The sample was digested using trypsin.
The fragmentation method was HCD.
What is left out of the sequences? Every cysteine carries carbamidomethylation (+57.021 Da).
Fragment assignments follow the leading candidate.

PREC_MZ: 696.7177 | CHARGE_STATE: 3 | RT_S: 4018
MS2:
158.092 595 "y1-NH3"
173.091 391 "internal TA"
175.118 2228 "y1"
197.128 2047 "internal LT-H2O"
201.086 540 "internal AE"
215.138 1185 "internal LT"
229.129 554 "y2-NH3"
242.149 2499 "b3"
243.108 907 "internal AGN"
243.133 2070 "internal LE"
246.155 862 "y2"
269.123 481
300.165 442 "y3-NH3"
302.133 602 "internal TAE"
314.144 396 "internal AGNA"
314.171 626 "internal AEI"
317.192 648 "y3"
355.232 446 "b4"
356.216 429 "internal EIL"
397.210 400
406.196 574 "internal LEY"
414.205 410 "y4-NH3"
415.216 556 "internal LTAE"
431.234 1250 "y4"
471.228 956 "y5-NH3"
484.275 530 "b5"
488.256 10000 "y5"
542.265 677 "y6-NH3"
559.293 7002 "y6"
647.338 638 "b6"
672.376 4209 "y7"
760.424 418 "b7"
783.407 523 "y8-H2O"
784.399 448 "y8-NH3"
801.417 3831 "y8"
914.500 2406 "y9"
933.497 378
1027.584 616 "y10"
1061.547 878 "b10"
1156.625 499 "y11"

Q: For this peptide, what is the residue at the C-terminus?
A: R, that is, arginine.

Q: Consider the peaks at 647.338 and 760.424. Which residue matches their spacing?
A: They sit 113.086 apart, and that matches leucine or isoleucine (L/I) (residue mass 113.084).

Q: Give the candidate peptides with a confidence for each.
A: AAVLEYLTAEILELAGNAAR (99%)